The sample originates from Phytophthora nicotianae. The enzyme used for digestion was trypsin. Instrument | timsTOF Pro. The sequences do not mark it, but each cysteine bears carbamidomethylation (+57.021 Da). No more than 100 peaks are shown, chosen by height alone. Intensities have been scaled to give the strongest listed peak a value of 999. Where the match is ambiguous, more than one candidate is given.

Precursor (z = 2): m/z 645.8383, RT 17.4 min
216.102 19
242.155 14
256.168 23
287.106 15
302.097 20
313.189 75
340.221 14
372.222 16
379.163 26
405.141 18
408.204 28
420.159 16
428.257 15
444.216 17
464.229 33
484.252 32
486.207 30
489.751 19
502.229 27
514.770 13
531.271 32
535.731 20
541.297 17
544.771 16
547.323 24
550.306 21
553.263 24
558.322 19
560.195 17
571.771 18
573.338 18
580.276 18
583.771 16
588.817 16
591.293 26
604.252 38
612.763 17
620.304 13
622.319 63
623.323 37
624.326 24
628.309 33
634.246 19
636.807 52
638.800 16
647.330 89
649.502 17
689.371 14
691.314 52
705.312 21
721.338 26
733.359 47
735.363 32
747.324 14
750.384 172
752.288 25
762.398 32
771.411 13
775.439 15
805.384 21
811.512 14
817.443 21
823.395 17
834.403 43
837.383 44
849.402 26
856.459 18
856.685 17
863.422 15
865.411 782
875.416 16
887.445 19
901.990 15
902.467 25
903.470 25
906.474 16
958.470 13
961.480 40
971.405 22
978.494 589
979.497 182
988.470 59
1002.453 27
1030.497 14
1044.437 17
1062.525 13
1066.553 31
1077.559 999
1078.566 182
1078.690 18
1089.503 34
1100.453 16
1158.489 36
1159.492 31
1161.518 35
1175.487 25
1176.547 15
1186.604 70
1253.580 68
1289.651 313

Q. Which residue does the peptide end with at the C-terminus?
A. Lysine, i.e. K.

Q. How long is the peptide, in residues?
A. It contains 12 residues.

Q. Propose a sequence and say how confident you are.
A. NVVIDQSYGAPK, high, 99%

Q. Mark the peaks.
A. 313.189 = b3; 372.222 = y4; 379.163 = int. QSY; 489.751 = y9^2; 541.297 = b5; 588.817 = y11^2; 622.319 = y6; 623.323 = y6 13C; 624.326 = y6 13C2; 733.359 = y7-NH3; 750.384 = y7; 865.411 = y8; 958.470 = b9-H2O; 961.480 = y9-NH3; 978.494 = y9; 979.497 = y9 13C; 1030.497 = b10-NH3; 1077.559 = y10; 1078.566 = y10 13C

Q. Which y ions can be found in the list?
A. y4, y6, y7, y8, y9, y10 and y11.

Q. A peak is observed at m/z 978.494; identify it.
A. What appears at m/z 978.494 is y9, namely the last 9 residues (IDQSYGAPK), charge 1+.

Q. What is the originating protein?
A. Chaperonin GroL (L914_12624, W2KT68), residues 82 to 93; the same sequence is also encoded elsewhere (other genes: 1).

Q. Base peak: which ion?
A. Ion y10 is the peak at m/z 1077.559: the last 10 residues (VIDQSYGAPK), charge 1+.